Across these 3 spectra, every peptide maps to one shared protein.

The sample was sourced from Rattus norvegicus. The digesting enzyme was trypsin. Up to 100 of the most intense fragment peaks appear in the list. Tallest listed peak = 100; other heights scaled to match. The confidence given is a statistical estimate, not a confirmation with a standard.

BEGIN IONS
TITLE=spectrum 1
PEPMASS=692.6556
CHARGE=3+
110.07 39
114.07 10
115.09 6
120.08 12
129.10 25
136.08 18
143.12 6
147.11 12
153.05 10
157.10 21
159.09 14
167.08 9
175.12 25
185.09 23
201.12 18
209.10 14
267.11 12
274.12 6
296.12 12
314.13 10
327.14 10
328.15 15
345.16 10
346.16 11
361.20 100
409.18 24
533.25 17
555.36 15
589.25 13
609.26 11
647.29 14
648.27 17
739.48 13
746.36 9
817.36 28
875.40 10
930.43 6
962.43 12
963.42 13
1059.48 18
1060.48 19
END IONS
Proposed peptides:
1. AHHENLDISPSEVNGDWR (prob. 0.99)
Identified fragments: immonium H (110.07), internal-SP-CO (157.10), immonium W (159.09), internal-SP-H2O (167.08), y1 (175.12), internal-SP (185.09), internal-IS (201.12), b2 (209.10), internal-HE (267.11), internal-PSE-H2O (296.12), internal-PSE (314.13), b3-H2O (328.15), b3 (346.16), y2 (361.20), b7²⁺ (409.18), y4 (533.25), b5 (589.25), y5 (647.29), y6 (746.36), b7 (817.36), y7 (875.40), b8 (930.43), y8 (962.43), y8+i (963.42), y9 (1059.48), y9+i (1060.48)

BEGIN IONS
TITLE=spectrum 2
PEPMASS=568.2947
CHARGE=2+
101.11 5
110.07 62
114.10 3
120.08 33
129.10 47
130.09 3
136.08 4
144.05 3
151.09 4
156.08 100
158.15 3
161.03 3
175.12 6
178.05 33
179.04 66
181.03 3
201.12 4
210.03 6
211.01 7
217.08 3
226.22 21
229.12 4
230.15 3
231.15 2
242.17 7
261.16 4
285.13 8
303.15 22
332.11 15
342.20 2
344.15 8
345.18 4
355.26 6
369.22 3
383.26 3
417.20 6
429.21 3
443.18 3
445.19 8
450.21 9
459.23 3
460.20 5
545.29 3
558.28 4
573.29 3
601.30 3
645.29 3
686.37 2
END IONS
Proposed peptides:
1. KTDDIIFFH (prob. 0.99)
Identified fragments: a1 (101.11), immonium H (110.07), immonium F (120.08), y1 (156.08), internal-DI-CO (201.12), internal-TD (217.08), internal-DI (229.12), b2 (230.15), internal-IF (261.16), y2-H2O (285.13), y2 (303.15), internal-TDD (332.11), internal-DII (342.20), internal-DDI (344.15), b3 (345.18), b4-NH3 (443.18), internal-TDDI (445.19), y3 (450.21), b4 (460.20), a5 (545.29), b5 (573.29), b6 (686.37)

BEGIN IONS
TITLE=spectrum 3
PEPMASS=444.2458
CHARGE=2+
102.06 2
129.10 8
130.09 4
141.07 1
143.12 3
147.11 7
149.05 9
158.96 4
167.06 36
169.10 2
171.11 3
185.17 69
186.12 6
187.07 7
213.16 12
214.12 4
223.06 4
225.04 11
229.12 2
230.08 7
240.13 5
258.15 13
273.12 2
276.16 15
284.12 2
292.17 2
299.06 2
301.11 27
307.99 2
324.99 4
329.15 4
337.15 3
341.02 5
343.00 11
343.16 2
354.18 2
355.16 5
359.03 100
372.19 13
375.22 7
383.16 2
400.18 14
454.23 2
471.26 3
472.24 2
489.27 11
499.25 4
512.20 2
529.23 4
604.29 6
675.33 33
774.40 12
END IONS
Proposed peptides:
1. IVADNVEK (prob. 0.99)
Identified fragments: immonium E (102.06), y1-H2O (129.10), y1-NH3 (130.09), y1 (147.11), a2 (185.17), b2 (213.16), y2-H2O (258.15), y2 (276.16), internal-ADN (301.11), internal-DNV (329.15), internal-NVE (343.16), y3 (375.22), internal-VADN (400.18), y4-H2O (471.26), y4-NH3 (472.24), y4 (489.27), y5 (604.29), y6 (675.33), y7 (774.40)

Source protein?
Odorant-binding protein (Obp1f, P08937).

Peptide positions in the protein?
AHHENLDISPSEVNGDWR (16-33), IVADNVEK (37-44), KTDDIIFFH (109-117).

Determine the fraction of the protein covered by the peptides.
35 of 172 residues (20%).